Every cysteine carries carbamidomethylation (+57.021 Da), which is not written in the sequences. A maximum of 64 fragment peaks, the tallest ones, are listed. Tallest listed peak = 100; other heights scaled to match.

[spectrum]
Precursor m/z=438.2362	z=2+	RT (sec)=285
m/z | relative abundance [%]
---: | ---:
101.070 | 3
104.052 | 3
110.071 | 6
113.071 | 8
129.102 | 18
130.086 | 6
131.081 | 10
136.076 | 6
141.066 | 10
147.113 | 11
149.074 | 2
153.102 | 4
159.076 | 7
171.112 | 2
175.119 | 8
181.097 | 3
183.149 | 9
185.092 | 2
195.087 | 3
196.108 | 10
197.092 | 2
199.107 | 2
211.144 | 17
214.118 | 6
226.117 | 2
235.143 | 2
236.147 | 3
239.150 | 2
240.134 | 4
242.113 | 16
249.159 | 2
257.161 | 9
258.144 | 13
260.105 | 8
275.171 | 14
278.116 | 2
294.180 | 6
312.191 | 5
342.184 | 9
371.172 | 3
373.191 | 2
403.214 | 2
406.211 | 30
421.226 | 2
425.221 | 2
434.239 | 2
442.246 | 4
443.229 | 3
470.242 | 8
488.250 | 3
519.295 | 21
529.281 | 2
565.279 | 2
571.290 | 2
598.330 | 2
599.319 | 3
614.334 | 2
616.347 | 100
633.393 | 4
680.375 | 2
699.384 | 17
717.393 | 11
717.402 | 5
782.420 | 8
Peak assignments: 101.07 [imm(Q)], 104.05 [imm(M)], 129.10 [y1-H2O], 130.09 [y1-NH3], 131.08 [a2], 141.07 [b2-H2O], 147.11 [y1], 159.08 [b2], 171.11 [int. TP-CO], 181.10 [int. TP-H2O], 183.15 [int. PL-CO], 199.11 [int. TP], 211.14 [int. PL], 242.11 [b3-H2O], 257.16 [y2-H2O], 258.14 [y2-NH3], 260.11 [int. MQ], 275.17 [y2], 294.18 [int. TPL-H2O], 312.19 [int. TPL], 342.18 [int. PLM], 373.19 [int. LMQ], 406.21 [y3], 443.23 [int. TPLM], 470.24 [int. PLMQ], 519.30 [y4], 599.32 [y5-NH3], 616.35 [y5], 699.38 [y6-H2O], 717.39 [y6]
First choice: GTTPLMQK
Match probability: 0.99
Modifications: none | Elemental formula: C37H66N10O12S | Mass error: -0.4 ppm | Bond coverage: 6 of 7 | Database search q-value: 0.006 | Measured neutral mass: 874.458 Da | Residues whose order the peaks leave open: G1-T2

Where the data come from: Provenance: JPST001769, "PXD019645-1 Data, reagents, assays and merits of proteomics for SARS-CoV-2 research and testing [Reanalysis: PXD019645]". Protease: trypsin. The mass spectrometer used for acquisition was Orbitrap Fusion Lumos.